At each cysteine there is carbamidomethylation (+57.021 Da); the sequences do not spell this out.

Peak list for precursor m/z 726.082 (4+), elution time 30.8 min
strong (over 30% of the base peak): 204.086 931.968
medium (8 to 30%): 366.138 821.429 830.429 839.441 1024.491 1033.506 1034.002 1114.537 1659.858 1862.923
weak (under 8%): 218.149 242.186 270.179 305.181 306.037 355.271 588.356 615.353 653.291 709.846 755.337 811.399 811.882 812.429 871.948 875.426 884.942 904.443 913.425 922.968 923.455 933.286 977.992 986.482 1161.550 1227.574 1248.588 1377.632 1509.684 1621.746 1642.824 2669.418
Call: IKIMESHPNGTFSAK, glycosylated (about 1241 Da of glycan, composition uncertain)
Chance of being right: 0.90
Matched peaks: 204.086: ox HexNAc; 218.149: y2; 242.186: b2; 305.181: y3; 355.271: b3; 366.138: ox HexHexNAc; 615.353: b5; 653.291: y12²⁺; 709.846: y13²⁺; 821.429: y8; 830.429: Y0²⁺; 839.441: b7; 931.968: Y1²⁺; 1033.506: b9-NH3; 1114.537: Y3²⁺; 1659.858: Y0; 1862.923: Y1

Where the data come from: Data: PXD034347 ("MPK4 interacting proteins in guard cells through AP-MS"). The specimen is from Arabidopsis thaliana. Sample conditions: treatment: bait: anti-FLAG immunoprecipitation; extract: anti-FLAG immunoprecipitate. For digestion, trypsin was used. Recorded with HCD fragmentation (instrument: Q Exactive).